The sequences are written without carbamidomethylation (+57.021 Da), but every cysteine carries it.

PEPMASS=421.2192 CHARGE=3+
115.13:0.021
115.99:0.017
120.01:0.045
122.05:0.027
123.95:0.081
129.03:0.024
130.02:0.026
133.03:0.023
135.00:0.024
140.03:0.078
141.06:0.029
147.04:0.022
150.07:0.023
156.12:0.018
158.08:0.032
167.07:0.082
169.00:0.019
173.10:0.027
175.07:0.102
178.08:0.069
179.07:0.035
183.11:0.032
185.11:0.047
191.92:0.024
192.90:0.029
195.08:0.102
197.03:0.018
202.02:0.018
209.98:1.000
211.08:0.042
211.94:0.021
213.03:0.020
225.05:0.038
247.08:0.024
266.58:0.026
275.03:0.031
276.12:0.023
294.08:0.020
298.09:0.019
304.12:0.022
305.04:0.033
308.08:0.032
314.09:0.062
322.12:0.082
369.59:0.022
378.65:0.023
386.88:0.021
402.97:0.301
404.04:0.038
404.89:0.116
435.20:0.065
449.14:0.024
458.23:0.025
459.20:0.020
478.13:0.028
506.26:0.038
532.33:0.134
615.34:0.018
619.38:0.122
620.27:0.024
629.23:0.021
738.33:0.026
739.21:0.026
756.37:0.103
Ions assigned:
  175.07 y1
  322.12 y2
  435.20 y3
  532.33 y4
  619.38 y5
  756.37 y6
  506.26 b5
  158.08 y1-NH3
  304.12 y2-H2O
  195.08 b2-H2O
  294.08 b3-H2O
  120.01 imm F
  620.27 y5 M+1
Ranked matches:
  [Gln->pyro-Glu]-QTVGHHSPLFR - secure
Chemical formula: C57H84N18O15; Calculated mass: 1260.6364 Da; Mass error: -0.5 ppm; Share of listed intensity explained: 24%; Precursor neutral mass: 1260.636 Da; Order not shown by the fragments: Q1-H5

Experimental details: Digestion was done with trypsin. The spectra were recorded with HCD fragmentation. MS2 resolution: low (0.5 m/z tolerance).